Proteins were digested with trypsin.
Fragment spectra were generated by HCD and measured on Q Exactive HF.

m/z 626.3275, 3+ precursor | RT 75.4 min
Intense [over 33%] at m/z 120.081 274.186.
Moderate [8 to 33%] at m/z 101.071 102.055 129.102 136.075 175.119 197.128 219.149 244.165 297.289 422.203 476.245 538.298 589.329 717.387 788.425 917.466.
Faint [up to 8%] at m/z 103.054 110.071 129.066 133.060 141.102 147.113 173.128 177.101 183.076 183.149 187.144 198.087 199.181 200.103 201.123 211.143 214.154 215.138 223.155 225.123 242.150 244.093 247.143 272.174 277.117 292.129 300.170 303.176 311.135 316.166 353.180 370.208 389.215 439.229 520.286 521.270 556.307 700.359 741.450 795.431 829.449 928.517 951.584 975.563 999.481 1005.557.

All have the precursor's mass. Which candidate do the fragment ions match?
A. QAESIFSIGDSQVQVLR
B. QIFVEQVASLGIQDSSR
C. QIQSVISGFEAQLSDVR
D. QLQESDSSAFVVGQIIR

Answer: C
Matching the b and y ions to the spectrum gives 2 for A, 4 for B, 11 for C and 3 for D.

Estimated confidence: almost certain
Explained peaks:
  175.12 y1+
  274.19 y2+
  389.22 y3+
  476.25 y4+
  589.33 y5+
  717.39 y6+
  788.43 y7+
  917.47 y8+
  242.15 b2+
  370.21 b3+
  556.31 b5+
  700.36 y6-NH3+
  225.12 b2-NH3+
  353.18 b3-NH3+
  439.23 b4-H2O+
  538.30 b5-H2O+
  795.43 b8-H2O+
  101.07 a1+
  214.15 a2+
  173.13 internal IS-CO
  200.10 internal AQ
  201.12 internal IS
  277.12 internal FE
  292.13 internal SGF
  102.06 imm E
  120.08 imm F